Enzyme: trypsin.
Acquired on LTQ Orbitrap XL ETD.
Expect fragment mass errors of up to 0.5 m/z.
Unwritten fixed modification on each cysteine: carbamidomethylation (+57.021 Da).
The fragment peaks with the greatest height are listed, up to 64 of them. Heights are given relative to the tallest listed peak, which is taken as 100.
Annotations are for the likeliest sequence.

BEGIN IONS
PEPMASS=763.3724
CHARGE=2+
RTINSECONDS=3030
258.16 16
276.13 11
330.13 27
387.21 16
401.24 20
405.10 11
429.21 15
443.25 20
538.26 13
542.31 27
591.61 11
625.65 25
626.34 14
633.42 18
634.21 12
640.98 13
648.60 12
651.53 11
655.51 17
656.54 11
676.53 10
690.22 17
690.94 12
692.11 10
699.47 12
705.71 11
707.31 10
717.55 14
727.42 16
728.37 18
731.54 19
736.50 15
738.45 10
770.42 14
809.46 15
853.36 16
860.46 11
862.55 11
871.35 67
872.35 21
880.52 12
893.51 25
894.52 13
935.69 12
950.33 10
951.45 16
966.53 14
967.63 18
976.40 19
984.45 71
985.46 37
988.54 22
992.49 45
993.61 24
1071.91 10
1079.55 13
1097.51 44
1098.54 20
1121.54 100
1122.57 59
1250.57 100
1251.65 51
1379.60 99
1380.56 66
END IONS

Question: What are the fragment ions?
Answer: 276.13 = y2 +EQ | 405.10 = y3 +E | 770.42 = y6 +HVE | 871.35 = y7 +T | 984.45 = y8 +L | 1097.51 = y9 +I | 330.13 = b3 +VDD | 429.21 = b4 +V | 542.31 = b5 +I | 893.51 = b8 +LTH | 992.49 = b9 +V | 1121.54 = b10 +E | 1250.57 = b11 +E | 1379.60 = b12 +E | 853.36 = y7-H2O | 1079.55 = y9-H2O | 738.45 = b7-H2O | 401.24 = a4 | 728.37 = a7 | 872.35 = y7 isotope | 894.52 = b8 isotope | 985.46 = y8 isotope | 993.61 = b9 isotope | 1098.54 = y9 isotope | 1122.57 = b10 isotope | 1251.65 = b11 isotope | 1380.56 = b12 isotope

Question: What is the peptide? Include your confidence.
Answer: VDDVILTHVEEEQ, 0.99

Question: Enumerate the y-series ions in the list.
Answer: y2, y3, y6, y7, y8 and y9.

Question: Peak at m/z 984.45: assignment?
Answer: The peak at m/z 984.45 is y8: the last 8 residues (LTHVEEEQ), charge 1+.

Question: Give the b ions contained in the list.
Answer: b3, b4, b5, b8, b9, b10, b11 and b12.